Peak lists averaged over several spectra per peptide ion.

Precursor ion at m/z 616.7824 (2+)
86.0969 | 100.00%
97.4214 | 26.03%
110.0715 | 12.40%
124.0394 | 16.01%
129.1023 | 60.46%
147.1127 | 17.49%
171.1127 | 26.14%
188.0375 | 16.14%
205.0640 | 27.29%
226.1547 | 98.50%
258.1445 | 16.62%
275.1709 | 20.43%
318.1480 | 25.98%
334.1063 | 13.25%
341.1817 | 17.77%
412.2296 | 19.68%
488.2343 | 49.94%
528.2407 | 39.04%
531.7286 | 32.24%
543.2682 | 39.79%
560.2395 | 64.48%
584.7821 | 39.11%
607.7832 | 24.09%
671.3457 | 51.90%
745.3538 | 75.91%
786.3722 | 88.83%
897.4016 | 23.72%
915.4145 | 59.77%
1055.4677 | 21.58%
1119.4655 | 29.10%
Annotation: 147.11 y1 | 275.17 y2 | 412.23 y3 | 671.35 y6 | 786.37 y7 | 915.41 y8 | 531.73 y9(2+) | 1119.47 y10 | 560.24 y10(2+) | 171.11 b2 | 318.15 b3 | 129.10 y1-H2O | 258.14 y2-NH3 | 897.40 y8-H2O | 1055.47 y10-CH4SO | 528.24 y10-CH4SO(2+) | 584.78 prec-CH4SO(2+) | 205.06 internal GM[Oxidation] | 334.11 internal GM[Oxidation]E | 86.10 L/I immonium | 110.07 H immonium
Best match: IGM[Oxidation]EN[Deamidated]GTTHQK (0.99)
PTMs: oxidation on M3 and deamidation on N5
Chemical formula: C49H81N15O20S
Calculated monoisotopic mass: 1231.5503 Da
Bond coverage: 8 of 10
Source protein: ABC transporter arginine-binding protein 1 (artJ, P30860)
Protein's organism: Escherichia coli
Residues the ladder does not order: G6-T8

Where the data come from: The sample material stems from Escherichia coli. Fragmentation type: HCD.